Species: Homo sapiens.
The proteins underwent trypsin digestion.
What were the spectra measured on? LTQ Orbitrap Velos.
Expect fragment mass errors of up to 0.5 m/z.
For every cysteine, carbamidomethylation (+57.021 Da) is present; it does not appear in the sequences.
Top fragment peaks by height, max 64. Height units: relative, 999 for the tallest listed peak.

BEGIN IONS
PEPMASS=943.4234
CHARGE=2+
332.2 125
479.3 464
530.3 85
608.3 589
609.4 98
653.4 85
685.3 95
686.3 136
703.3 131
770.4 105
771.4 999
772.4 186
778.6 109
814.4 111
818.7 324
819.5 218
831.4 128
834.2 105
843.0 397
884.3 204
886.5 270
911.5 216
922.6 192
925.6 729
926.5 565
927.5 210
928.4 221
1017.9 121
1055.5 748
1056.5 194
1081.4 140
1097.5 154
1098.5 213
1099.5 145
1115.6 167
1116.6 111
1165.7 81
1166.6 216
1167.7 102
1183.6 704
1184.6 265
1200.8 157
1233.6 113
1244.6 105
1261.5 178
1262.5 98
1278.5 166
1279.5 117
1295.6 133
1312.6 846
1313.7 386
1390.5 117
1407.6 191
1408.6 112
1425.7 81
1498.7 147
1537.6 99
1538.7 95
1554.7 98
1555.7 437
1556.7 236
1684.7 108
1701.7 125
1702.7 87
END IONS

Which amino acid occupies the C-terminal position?
Residue: arginine (R).

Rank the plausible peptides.
NSEGWEQNGLYEFFR[Label:13C(6)15N(4)] (99%)

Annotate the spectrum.
332.2 is y2, 479.3 is y3, 608.3 is y4, 771.4 is y5, 1055.5 is y8, 1183.6 is y9, 1312.6 is y10, 1498.7 is y11, 1555.7 is y12, 778.6 is y12 2+, 1684.7 is y13, 843.0 is y13 2+, 886.5 is y14 2+, 703.3 is b6, 831.4 is b7, 1115.6 is b10, 1278.5 is b11, 1407.6 is b12, 1554.7 is b13, 1701.7 is b14, 1295.6 is y10-NH3, 685.3 is b6-H2O, 686.3 is b6-NH3, 814.4 is b7-NH3, 928.4 is b8-NH3, 1097.5 is b10-H2O, 1098.5 is b10-NH3, 1261.5 is b11-NH3, 1390.5 is b12-NH3, 1537.6 is b13-NH3, 609.4 is y4 isotope, 772.4 is y5 isotope, 1056.5 is y8 isotope, 1099.5 is b10-NH3 isotope, 1116.6 is b10 isotope, 1184.6 is y9 isotope, 1262.5 is b11-NH3 isotope, 1279.5 is b11 isotope, 1313.7 is y10 isotope, 1408.6 is b12 isotope, 1556.7 is y12 isotope, 1702.7 is b14 isotope

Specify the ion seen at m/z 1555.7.
m/z 1555.7 represents y12, namely the last 12 residues (GWEQNGLYEFFR), charge 1+.